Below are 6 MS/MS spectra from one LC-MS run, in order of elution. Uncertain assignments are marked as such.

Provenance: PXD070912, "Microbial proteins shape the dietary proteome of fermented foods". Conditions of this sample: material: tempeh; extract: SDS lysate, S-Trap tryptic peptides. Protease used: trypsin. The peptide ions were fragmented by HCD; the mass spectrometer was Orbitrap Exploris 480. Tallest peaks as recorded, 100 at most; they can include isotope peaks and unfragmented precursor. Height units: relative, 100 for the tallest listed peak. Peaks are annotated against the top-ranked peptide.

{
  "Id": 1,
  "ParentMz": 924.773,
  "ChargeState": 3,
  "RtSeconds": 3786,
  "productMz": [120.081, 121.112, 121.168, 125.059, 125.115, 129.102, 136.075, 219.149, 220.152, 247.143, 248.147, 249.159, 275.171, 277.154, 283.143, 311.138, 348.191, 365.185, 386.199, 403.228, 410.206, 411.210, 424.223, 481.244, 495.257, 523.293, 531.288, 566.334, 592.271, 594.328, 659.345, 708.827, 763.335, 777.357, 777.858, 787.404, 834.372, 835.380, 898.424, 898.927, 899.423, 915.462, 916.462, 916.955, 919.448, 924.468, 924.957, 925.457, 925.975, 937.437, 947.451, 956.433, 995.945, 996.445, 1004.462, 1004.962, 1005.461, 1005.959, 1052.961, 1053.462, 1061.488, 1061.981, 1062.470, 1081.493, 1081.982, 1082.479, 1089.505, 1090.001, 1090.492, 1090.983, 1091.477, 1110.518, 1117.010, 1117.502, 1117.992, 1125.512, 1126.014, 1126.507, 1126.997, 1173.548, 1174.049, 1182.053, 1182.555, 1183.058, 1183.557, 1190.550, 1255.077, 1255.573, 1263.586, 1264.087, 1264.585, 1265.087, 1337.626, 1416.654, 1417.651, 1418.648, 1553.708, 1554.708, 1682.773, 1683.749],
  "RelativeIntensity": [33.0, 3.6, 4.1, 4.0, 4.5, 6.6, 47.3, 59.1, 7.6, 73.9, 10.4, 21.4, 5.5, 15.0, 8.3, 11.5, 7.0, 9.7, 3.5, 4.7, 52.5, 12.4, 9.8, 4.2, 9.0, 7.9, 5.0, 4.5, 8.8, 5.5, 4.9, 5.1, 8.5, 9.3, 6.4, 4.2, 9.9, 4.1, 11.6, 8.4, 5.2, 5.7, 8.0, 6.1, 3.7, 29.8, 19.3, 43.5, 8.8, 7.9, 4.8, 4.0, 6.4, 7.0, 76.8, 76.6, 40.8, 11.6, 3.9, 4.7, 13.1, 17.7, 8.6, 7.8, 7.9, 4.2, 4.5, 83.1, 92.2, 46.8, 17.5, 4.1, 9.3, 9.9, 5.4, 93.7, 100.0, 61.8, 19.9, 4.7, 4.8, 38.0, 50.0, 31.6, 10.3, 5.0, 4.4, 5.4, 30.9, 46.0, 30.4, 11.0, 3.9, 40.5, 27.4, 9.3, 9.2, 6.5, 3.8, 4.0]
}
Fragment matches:
y2	275.171
y3	403.228
y4	531.288
y5	659.345
y7	916.462
y12	1553.708
y12++	777.357
y13	1682.773
y14++	898.424
y16++	1004.462
y17++	1061.488
y18++	1090.001
y19++	1125.512
y20++	1182.053
y21++	1263.586
b2	247.143
b3	410.206
b4	523.293
b5	594.328
y1-H2O	129.102
y3-NH3	386.199
y16-NH3++	995.945
y17-NH3++	1052.961
y18-NH3++	1081.493
y19-NH3++	1117.010
y20-NH3++	1173.548
y21-NH3++	1255.077
a2	219.149
immonium F	120.081
immonium Y	136.075
a2 iso1	220.152
b2 iso1	248.147
b3 iso1	411.210
y12++ iso1	777.858
y14++ iso1	898.927
y14++ iso2	899.423
y16-NH3++ iso1	996.445
y16++ iso1	1004.962
y16++ iso2	1005.461
y16++ iso3	1005.959
y17-NH3++ iso1	1053.462
y17++ iso1	1061.981
y19-NH3++ iso1	1117.502
y19++ iso1	1126.014
y19++ iso2	1126.507
y20-NH3++ iso1	1174.049
y20++ iso1	1182.555
y20++ iso2	1183.058
y20++ iso3	1183.557
y21-NH3++ iso1	1255.573
y21++ iso1	1264.087
y21++ iso2	1264.585
y21++ iso3	1265.087
y12 iso1	1554.708
Match: VFYLAGNPDIEYPETM[+15.9949]QQ[+0.9840]QQQQK
Estimated confidence: 0.45
Lower-ranked matches: VFYLAGNPDIEYPETM[+15.9949]Q[+0.9840]QQQQQK, 0.35
Positional isomers that this scan does not fully resolve.

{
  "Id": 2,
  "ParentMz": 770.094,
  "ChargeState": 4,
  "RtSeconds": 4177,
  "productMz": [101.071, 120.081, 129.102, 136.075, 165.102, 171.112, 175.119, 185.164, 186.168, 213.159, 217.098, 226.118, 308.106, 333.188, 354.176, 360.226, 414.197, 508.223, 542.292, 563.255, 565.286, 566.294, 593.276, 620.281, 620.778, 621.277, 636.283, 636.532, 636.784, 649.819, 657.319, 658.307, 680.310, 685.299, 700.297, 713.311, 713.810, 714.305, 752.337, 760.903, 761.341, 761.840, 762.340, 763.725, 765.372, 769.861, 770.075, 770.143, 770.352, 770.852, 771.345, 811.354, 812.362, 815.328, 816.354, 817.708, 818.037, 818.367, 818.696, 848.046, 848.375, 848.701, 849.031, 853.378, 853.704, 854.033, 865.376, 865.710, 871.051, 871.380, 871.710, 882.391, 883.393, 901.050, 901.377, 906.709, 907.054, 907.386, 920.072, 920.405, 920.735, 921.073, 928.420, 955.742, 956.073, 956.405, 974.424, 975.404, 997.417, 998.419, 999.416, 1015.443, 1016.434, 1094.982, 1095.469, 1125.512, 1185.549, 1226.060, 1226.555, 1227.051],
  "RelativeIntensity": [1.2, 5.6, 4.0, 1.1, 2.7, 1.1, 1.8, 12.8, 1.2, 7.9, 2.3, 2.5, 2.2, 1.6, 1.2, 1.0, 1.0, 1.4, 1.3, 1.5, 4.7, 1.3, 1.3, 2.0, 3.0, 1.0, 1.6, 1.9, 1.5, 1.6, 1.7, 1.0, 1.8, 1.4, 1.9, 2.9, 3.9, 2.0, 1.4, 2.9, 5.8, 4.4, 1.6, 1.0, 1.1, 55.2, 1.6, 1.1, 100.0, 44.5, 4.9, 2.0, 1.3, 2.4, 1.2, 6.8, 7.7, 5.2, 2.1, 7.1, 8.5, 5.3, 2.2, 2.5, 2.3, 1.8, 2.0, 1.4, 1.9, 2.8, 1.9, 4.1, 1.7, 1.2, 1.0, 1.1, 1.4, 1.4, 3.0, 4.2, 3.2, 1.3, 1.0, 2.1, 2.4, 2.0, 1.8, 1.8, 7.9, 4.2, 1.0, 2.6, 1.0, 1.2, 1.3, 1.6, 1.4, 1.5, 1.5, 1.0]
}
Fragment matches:
y1	175.119
y3	333.188
y6	700.297
y7	815.328
y8	928.420
y9	1015.443
y9++	508.223
y11	1185.549
y11++	593.276
y12++	649.819
y20++	1094.982
y23+++	853.378
y24+++	906.709
y25+++	955.742
b2	213.159
b3	360.226
b17++	975.404
y9-H2O	997.417
a2	185.164
immonium Q	101.071
immonium F	120.081
a2 iso1	186.168
y25+++ iso1	956.073
y25+++ iso2	956.405
y9-H2O iso1	998.419
y9-H2O iso2	999.416
Match: LVFC[+57.0215]P[+15.9949]QQAEDDKC[+57.0215]GDIGISIDHDDGTR
Estimated confidence: 0.70

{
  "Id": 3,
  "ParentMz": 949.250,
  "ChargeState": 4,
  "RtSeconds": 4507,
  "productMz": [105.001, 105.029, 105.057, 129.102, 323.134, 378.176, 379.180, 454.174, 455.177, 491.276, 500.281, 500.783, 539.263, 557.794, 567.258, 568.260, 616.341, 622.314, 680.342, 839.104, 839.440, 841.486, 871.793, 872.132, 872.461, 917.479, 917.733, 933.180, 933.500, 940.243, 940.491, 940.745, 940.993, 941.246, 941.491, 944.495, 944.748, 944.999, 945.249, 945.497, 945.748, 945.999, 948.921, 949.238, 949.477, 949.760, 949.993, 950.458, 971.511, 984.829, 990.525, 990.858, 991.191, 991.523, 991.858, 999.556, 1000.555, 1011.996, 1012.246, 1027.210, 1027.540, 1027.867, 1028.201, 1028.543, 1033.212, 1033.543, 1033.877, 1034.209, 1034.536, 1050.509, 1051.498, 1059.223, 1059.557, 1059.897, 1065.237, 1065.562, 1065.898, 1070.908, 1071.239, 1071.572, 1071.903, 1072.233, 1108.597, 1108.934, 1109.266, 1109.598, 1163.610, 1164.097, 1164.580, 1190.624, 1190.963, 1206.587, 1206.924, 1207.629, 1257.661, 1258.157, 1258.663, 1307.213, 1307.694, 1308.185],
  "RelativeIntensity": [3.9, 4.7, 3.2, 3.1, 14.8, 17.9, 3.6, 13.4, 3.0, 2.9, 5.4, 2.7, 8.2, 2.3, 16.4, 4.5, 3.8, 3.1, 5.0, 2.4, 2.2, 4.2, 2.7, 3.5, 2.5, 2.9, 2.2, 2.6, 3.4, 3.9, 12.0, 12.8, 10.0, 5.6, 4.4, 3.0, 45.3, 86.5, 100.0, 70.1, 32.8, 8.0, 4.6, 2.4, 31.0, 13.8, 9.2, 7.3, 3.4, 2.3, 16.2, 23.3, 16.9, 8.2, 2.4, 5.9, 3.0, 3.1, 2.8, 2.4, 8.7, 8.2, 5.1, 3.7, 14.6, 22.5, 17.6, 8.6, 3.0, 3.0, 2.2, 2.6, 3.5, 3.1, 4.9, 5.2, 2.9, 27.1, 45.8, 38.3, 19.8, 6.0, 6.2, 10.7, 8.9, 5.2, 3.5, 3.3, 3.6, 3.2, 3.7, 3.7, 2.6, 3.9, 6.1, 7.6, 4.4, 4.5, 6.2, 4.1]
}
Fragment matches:
y6	616.341
y8	841.486
y10	999.556
y10++	500.281
y11++	557.794
y12++	622.314
y19++	1027.540
y22++	1163.610
y24++	1257.661
y25++	1307.213
y25+++	871.793
y27+++	933.180
y28+++	971.511
y29+++	990.525
y30+++	1033.212
y31+++	1070.908
y32+++	1108.597
y10-H2O++	491.276
b3-NH3	323.134
b4-NH3	454.174
b5-NH3	567.258
b6-NH3	680.342
b10-H2O	1050.509
b10-NH3	1051.498
b11-NH3	1164.580
precursor-H2O++++	944.748
precursor-NH3++++	944.999
b4-NH3 iso1	455.177
y10++ iso1	500.783
b5-NH3 iso1	568.260
y25+++ iso1	872.132
y25+++ iso2	872.461
precursor-NH3++++ iso1	945.249
precursor-NH3++++ iso2	945.497
precursor-NH3++++ iso3	945.748
y29+++ iso1	990.858
y29+++ iso2	991.191
y29+++ iso3	991.523
y10 iso1	1000.555
y30+++ iso1	1033.543
y30+++ iso2	1033.877
y30+++ iso3	1034.209
y31+++ iso1	1071.239
y31+++ iso2	1071.572
y31+++ iso3	1071.903
y32+++ iso1	1108.934
y32+++ iso2	1109.266
y32+++ iso3	1109.598
y24++ iso1	1258.157
y24++ iso2	1258.663
Match: QPNMILQGDAIVTSSGKLQLNKVDEN[+0.9840]GTPKPSSLGR
Estimated confidence: 0.99
PTMs: deamidation on N26; Share of listed intensity explained: 74%; Cleavages seen: 15 of 35; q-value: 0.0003; Order not fixed by the main ion series: Q1-M4, A10-I11, T13-S14, S15-K17, L18-D24, G27-T28, P29-K30, P31-R36

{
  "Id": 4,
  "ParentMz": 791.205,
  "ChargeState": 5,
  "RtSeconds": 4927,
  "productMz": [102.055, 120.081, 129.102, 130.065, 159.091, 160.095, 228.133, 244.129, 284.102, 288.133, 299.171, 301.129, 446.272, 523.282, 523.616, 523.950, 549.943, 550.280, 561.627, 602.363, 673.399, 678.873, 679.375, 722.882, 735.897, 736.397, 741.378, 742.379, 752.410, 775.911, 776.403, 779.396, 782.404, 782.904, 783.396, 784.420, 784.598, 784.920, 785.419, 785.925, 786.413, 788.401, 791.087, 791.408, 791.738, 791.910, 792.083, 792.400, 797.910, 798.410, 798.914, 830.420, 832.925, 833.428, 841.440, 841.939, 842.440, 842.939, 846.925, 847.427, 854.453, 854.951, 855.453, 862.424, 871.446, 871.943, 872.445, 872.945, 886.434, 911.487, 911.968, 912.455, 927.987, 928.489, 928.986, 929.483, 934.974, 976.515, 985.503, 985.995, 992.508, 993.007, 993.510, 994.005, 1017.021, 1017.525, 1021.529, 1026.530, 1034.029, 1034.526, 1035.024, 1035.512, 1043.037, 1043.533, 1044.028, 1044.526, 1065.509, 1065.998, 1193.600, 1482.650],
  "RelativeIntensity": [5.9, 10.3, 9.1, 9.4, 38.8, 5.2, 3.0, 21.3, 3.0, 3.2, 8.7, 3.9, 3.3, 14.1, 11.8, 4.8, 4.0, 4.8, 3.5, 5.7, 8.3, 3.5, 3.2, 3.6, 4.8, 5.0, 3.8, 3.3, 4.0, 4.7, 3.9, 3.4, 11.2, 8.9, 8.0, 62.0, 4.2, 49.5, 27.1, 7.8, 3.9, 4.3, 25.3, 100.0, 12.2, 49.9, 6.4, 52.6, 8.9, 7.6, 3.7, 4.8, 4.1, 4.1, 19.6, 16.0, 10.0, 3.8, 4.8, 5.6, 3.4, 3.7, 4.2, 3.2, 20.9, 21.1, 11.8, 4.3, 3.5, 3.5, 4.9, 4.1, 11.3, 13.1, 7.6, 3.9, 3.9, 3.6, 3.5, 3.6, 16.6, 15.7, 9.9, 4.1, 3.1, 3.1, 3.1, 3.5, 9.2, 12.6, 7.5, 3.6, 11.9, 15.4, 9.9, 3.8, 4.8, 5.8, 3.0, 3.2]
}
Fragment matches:
y4	446.272
y6	602.363
y7	673.399
y8	776.403
b2	228.133
b3	299.171
b15++	797.910
b16++	854.453
b19-H2O++	1017.021
immonium E	102.055
immonium F	120.081
immonium W	159.091
immonium W iso1	160.095
b15++ iso1	798.410
b15++ iso2	798.914
b16++ iso1	854.951
b16++ iso2	855.453
b19-H2O++ iso1	1017.525
Match: LNALKPDNRIESEGGLIETWNPNNKPFQCAGVALSR
Estimated confidence: 0.90
PTMs: none; Share of listed intensity explained: 13%; Cleavages seen: 8 of 35; Order not fixed by the main ion series: L1-N2, L4-G15, I17-Q28, G31-V32, A33-R36

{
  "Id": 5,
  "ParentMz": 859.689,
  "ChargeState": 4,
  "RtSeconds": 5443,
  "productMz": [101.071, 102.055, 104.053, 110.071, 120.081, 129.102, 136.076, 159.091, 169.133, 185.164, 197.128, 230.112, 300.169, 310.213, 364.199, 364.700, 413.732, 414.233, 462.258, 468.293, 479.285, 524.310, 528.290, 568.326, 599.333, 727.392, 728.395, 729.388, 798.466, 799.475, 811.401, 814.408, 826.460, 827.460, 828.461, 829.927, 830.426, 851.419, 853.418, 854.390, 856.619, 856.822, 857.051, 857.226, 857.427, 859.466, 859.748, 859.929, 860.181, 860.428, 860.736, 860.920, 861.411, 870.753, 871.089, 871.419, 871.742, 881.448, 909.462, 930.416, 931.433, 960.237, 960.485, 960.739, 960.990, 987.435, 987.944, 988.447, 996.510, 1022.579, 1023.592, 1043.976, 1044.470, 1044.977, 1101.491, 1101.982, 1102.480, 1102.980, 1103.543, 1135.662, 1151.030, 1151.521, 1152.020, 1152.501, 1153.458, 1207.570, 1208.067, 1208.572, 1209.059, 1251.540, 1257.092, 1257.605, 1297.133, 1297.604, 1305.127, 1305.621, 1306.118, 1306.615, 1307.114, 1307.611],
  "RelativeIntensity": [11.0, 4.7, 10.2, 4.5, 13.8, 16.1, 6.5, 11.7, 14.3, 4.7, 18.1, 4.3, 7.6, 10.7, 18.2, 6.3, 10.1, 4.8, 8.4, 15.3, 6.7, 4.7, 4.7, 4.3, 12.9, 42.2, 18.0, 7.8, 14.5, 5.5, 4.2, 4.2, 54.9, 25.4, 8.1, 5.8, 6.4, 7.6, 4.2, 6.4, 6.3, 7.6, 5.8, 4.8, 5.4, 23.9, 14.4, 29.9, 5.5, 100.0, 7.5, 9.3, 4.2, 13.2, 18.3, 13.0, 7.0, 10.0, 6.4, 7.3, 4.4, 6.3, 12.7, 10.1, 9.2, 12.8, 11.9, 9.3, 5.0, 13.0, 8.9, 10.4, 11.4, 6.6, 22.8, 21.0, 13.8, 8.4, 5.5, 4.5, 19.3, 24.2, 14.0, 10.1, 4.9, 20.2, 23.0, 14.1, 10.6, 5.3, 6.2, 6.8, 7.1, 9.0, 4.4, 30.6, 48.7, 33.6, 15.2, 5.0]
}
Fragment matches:
y10	1251.540
y16++	987.435
y17++	1043.976
y18++	1101.491
y19++	1151.030
y20++	1207.570
y21++	1257.092
y22++	1305.621
y22+++	870.753
b4	468.293
b5	599.333
b5++	300.169
b6	727.392
b6++	364.199
b7	826.460
b7++	413.732
b8++	462.258
b9	1022.579
b10	1135.662
b10++	568.326
y1-H2O	129.102
y22-NH3++	1297.133
a7	798.466
VP-CO internal	169.133
VP internal	197.128
PVL internal	310.213
PVLVD internal	524.310
immonium Q	101.071
immonium E	102.055
immonium M	104.053
immonium H	110.071
immonium Y	136.076
immonium W	159.091
b6++ iso1	364.700
b7++ iso1	414.233
b6 iso1	728.395
a7 iso1	799.475
b7 iso1	827.460
b7 iso2	828.461
y22+++ iso1	871.089
y22+++ iso2	871.419
y16++ iso1	987.944
y16++ iso2	988.447
y17++ iso1	1044.470
y17++ iso2	1044.977
y20++ iso1	1208.067
y20++ iso2	1208.572
y22++ iso1	1306.118
y22++ iso2	1306.615
y22++ iso3	1307.114
Match: RTPLMQVPVLVDLN[+0.9840]GNHLWVNC[+57.0215]EQHYSSK
Estimated confidence: 0.75
Lower-ranked matches: RTPLMQVPVLVDLNGN[+0.9840]HLWVNC[+57.0215]EQHYSSK, 0.10; RTPLMQVPVLVDLNGNHLWVNC[+57.0215]EQHYSSK picked at isotope +1, 0.05
A deamidated peptide is hard to tell from a heavier isotope of the unmodified one.

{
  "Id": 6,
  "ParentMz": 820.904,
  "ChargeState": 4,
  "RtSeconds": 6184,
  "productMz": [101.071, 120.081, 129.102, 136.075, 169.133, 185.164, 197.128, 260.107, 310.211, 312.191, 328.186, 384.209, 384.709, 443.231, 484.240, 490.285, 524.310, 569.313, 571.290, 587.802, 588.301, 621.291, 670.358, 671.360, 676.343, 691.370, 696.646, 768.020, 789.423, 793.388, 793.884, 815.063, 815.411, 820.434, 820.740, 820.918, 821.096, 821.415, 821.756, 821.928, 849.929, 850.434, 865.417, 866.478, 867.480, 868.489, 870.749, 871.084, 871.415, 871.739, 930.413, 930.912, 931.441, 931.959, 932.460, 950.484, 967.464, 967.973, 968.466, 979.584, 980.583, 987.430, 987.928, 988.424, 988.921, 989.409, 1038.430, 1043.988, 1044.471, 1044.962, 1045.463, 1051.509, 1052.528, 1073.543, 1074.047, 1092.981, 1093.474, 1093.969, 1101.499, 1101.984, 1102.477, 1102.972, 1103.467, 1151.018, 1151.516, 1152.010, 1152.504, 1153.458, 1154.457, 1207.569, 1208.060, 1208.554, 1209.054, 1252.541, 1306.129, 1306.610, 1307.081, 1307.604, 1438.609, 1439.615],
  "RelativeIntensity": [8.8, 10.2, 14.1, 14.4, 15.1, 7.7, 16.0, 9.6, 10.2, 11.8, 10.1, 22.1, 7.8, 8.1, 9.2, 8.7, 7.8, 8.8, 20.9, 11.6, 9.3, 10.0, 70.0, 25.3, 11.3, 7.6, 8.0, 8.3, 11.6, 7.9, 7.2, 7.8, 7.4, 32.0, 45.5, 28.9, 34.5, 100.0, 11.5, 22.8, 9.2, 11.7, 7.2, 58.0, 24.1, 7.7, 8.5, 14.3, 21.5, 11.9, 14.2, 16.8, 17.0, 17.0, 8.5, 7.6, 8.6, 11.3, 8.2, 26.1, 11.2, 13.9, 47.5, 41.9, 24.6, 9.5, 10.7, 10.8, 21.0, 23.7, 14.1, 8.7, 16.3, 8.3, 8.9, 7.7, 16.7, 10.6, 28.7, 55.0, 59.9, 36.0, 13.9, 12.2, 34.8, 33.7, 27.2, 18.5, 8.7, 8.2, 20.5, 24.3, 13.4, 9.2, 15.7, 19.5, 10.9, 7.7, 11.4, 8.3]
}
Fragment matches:
y4	484.240
y5	621.291
y8	1038.430
y9	1153.458
y10	1252.541
y11	1438.609
y15++	930.413
y16++	987.928
y17++	1044.471
y17+++	696.646
y18++	1101.984
y19++	1151.516
y19+++	768.020
y20++	1208.060
y22++	1306.129
b3	312.191
b4	443.231
b5	571.290
b6	670.358
b8	866.478
b9	979.584
y1-H2O	129.102
y18-H2O++	1092.981
y18-NH3++	1093.474
VP-CO internal	169.133
VP internal	197.128
MQ internal	260.107
PVL internal	310.211
LVD internal	328.186
PVLVD internal	524.310
PLMQV internal	569.313
immonium Q	101.071
immonium Y	136.075
b6 iso1	671.360
b8 iso1	867.480
b8 iso2	868.489
y15++ iso1	930.912
b9 iso1	980.583
y16++ iso1	988.424
y16++ iso2	988.921
y18-NH3++ iso1	1093.969
y18++ iso1	1102.477
y18++ iso2	1102.972
y18++ iso3	1103.467
y19++ iso1	1152.010
y19++ iso2	1152.504
y9 iso1	1154.457
y20++ iso1	1208.554
y20++ iso2	1209.054
y11 iso1	1439.615
Match: TPLMQVPVLVDLN[+0.9840]GNHLWVN[+0.9840]C[+57.0215]EQHYSSK
Estimated confidence: 0.80
Lower-ranked matches: TPLMQVPVLVDLNGNHLWVN[+0.9840]C[+57.0215]EQHYSSK picked at isotope +1, 0.15
A deamidated peptide is hard to tell from a heavier isotope of the unmodified one.